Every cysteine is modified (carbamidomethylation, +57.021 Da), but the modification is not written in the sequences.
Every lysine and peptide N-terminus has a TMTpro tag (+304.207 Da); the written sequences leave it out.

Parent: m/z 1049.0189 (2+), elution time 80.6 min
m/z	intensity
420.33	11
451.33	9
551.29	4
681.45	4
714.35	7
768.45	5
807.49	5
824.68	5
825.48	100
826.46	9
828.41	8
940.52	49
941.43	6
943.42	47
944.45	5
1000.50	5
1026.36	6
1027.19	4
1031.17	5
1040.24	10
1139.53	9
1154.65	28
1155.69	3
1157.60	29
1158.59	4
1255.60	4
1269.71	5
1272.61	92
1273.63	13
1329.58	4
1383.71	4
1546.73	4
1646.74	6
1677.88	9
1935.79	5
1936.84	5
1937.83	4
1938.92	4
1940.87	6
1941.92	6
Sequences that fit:
1. DMYNDTLN[Deamidated]GSTEK (very strong)
Mods: deamidation on N8
Molecular formula: C76[13C]14H143N17[15N]4O33S
Intensity explained: 92%
Bonds covered: 10 of 12
Organism: Rattus norvegicus
Order not fixed by the main ion series: T6-L7, T11-E12
Peak assignments:
420.33,b1
451.33,y1
551.29,b2
681.45,y3
714.35,b3
768.45,y4
807.49,y5-H2O
825.48,y5
826.46,y5+i
828.41,b4
940.52,y6
941.43,y6+i
943.42,b5
944.45,b5+i
1026.36,b6-H2O
1027.19,b6-H2O+i
1040.24,parent-H2O²⁺
1139.53,b7-H2O
1154.65,y8
1155.69,y8+i
1157.60,b7
1158.59,b7+i
1255.60,b8-NH3
1269.71,y9
1272.61,b8
1273.63,b8+i
1329.58,b9
1383.71,y10
1546.73,y11
1646.74,b12
1677.88,y12

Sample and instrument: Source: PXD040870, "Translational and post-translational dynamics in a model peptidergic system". The biological material was derived from Rattus norvegicus. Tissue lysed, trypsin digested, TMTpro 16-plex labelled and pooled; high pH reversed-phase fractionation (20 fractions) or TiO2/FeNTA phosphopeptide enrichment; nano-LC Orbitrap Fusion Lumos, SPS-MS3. Sample conditions: strain: Sprague Dawley; material: supraoptic nucleus (neuronal cell bodies); group: treatments mixed within TMT plex: control and 48 h water deprivation; fraction: 13. Enzymatic digestion was performed using trypsin. MS instrument: Orbitrap Fusion Lumos | fragmentation: CID. Fragment tolerance: 0.5 m/z.